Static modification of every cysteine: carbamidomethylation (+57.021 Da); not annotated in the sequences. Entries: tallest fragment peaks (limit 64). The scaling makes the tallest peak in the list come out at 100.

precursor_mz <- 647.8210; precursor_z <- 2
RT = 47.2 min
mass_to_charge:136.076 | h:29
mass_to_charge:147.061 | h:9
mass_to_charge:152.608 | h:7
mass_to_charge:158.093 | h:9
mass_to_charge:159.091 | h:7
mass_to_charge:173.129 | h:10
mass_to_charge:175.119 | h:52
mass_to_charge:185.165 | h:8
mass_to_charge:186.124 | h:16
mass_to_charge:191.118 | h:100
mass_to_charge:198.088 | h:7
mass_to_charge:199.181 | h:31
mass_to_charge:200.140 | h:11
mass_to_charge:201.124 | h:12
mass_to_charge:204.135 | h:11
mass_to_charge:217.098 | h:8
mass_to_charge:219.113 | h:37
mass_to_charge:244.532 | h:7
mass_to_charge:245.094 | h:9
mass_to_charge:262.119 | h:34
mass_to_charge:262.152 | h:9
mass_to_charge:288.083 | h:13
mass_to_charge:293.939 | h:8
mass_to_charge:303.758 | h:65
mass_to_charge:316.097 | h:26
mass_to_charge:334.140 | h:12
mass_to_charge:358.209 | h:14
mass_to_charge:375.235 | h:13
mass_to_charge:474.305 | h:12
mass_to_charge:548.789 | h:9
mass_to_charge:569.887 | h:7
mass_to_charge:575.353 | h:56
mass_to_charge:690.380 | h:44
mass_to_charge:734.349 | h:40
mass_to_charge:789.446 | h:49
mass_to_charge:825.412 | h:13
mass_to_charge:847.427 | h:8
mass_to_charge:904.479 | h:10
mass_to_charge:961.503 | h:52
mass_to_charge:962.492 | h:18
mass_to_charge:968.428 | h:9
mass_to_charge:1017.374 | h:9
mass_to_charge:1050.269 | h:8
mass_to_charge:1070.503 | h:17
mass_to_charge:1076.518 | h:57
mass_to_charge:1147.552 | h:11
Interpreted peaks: 175.119 y1 +R, 262.152 y2 +S, 375.235 y3 +L, 474.305 y4 +V, 575.353 y5 +T, 690.380 y6 +D, 789.446 y7 +V, 904.479 y8 +D, 961.503 y9 +G, 1076.518 y10 +N(deam), 1147.552 y11 +A, 219.113 b2 +FA, 334.140 b3 +N(deam), 158.093 y1-NH3, 358.209 y3-NH3, 191.118 a2, 173.129 int(TV-CO), 201.124 int(TV), 288.083 int(N(deam)GD)
Best hit: FAN(deam)GDVDTVLSR
Estimated probability: 99%
Molecular formula: C55H87N15O21; Theoretical neutral mass: 1293.6201 Da; Intensity explained: 57%; Bond coverage: 11 of 11; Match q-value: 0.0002; Observed mass: 1293.627 Da

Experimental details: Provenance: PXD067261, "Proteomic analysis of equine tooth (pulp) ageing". The sample originates from Equus caballus. Experimental condition: material: dental pulp of cheek tooth; extract: guanidine hydrochloride extract. Digest: trypsin. The instrument used was Q Exactive HF.